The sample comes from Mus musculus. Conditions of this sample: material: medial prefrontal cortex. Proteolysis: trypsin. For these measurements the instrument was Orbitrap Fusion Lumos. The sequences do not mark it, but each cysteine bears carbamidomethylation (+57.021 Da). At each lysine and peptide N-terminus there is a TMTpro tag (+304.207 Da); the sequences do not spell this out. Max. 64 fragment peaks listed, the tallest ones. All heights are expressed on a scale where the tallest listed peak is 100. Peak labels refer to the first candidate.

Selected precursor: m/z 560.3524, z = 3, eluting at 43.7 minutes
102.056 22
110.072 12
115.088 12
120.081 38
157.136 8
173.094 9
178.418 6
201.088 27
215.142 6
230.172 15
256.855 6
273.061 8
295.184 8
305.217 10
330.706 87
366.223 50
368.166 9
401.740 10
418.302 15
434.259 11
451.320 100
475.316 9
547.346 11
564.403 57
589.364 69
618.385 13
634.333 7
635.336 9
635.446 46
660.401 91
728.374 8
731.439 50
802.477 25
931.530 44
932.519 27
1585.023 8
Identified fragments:
y1 +K 451.320
y2 +I 564.403
y3 +A 635.446
b1 +L 418.302
b2 +G 475.316
b3 +N 589.364
b4 +A 660.401
b5 +A 731.439
b6 +A 802.477
b7 +E 931.530
internal-AE-28 173.094
internal-AE 201.088
imm. E 102.056
intact tag 305.217
Top candidate: LGNAAAELAIK (confidence 0.99)
PTMs: only the fixed ones | Formula: C63[13C]14H133N15[15N]4O21 | Precursor mass error: +4.7 ppm | Share of listed intensity explained: 61% | Cleavages seen: 10 of 10 | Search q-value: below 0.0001 | Order not fixed by the main ion series: none